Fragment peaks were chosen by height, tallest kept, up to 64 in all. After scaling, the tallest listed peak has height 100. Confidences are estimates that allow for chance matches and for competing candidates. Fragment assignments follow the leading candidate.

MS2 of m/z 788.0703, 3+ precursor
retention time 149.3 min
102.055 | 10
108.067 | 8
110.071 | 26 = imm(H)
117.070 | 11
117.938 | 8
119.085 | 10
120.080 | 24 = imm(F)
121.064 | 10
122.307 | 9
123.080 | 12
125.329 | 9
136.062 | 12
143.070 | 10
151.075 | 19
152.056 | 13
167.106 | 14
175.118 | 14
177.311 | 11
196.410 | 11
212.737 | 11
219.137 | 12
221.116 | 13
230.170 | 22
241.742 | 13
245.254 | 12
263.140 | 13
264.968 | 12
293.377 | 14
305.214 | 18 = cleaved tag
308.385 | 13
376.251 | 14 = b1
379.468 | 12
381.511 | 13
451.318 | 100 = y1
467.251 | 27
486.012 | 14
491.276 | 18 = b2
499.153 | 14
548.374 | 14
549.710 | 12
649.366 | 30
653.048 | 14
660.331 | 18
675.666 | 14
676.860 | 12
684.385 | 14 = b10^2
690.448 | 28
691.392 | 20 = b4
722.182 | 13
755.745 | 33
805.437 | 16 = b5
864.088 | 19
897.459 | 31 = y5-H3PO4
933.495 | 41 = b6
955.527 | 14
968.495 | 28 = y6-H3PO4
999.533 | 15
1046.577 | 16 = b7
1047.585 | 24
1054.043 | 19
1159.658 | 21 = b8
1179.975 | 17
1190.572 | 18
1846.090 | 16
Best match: [TMTpro]-ADTVNQILHAFDDS[Phospho]K[TMTpro]
Est. probability: 0.99
Modifications: a TMTpro tag on the N-terminus, phosphorylation on S14 and a TMTpro tag on K15
Chemical formula: C88[13C]14H163N22[15N]4O35P
Calculated monoisotopic mass: 2361.1863 Da
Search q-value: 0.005

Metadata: Sample details: fraction: 1. Digestion protease: trypsin. Ion dissociation was performed by HCD.